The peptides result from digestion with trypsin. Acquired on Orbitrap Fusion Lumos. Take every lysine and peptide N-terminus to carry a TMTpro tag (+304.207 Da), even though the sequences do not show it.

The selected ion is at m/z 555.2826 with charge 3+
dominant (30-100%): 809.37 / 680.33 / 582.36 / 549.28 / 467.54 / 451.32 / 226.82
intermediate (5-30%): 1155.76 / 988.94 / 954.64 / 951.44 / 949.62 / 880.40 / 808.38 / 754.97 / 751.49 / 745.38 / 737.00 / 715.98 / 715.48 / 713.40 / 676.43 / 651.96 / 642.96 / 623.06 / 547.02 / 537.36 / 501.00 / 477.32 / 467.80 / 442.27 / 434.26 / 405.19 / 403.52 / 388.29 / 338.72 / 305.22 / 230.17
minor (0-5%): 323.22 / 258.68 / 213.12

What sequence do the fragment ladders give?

From precursor m/z 555.2826 and charge 3+, the neutral mass comes to 1662.826 Da.

Start at 19.018 (water plus a proton) and follow the y series from the C-terminus:
y1 451.32: +432.30 = K(+304.21)
y2 582.36: +131.04 = M
y3 713.40: +131.04 = M
Subtracting the last y ion from MH+: 950.43 = a gap, left open

b series read N-terminus first; origin at a proton (1.007):
b1 434.26: +433.25 = E with the terminal +304.21
b2 549.28: +115.02 = D
b3 680.33: +131.05 = M
b4 809.37: +129.04 = a gap consistent with E
b5 880.40: +71.03 = A
b6 951.44: +71.04 = A
The gap from the last b ion to the whole peptide (MH+, less water) is 694.38, which corresponds to a gap, left open

From these steps alone: EDM<129.04>AAMMK.

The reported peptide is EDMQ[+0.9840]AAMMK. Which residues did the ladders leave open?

The gap of 129.04 is Q[+0.9840], calculated 129.043.
Calculated mass 1662.828 Da; observed 1662.826 Da.

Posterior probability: 99%
Annotated peaks:
- 305.22: tag ion
- 434.26: b1
- 451.32: y1
- 549.28: b2
- 582.36: y2
- 680.33: b3
- 713.40: y3
- 809.37: b4
- 880.40: b5
- 951.44: b6